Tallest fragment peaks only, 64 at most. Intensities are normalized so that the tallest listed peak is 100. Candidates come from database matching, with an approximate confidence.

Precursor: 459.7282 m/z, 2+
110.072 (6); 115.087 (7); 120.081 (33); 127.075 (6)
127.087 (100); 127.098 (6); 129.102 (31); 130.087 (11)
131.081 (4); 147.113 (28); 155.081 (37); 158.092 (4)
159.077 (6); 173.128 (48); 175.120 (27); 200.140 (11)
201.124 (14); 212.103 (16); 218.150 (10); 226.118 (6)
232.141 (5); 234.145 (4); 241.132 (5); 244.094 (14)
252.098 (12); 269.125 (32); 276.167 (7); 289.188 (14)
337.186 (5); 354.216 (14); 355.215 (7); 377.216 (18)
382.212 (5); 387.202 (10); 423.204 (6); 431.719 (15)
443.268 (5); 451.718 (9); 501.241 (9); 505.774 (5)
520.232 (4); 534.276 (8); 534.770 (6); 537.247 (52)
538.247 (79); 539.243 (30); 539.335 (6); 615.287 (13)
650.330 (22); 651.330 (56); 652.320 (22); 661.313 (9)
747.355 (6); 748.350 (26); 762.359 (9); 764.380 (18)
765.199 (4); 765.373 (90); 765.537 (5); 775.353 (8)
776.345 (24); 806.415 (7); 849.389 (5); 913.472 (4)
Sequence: GPNIC[Carbamidomethyl]TTR
Match confidence: secure
PTMs: carbamidomethylation on C5
Calculated mass: 917.4389 Da
Share of listed intensity explained: 32%
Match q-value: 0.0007
Organism: Homo sapiens
Stretches of unproven order: G1-P2
Assigned peaks: 127.087 [a2]; 155.081 [b2]; 158.092 [y1-17]; 175.120 [y1]; 241.132 [a3]; 252.098 [b3-17]; 269.125 [b3]; 276.167 [y2]; 354.216 [a4]; 377.216 [y3]; 382.212 [b4]; 537.247 [y4]; 650.330 [y5]; 747.355 [y6-17]; 764.380 [y6]

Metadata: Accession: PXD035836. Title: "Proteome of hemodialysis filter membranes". organism=Homo sapiens. Experimental condition: material: hemodialysis membrane eluate; clinical group: end stage renal disease; treatment: hemodialysis; extract: chaotropic buffer elution; time: day 5; method: Orbitrap Exploris 480 with FAIMS. Proteins were digested with trypsin. Ions fragmented via HCD.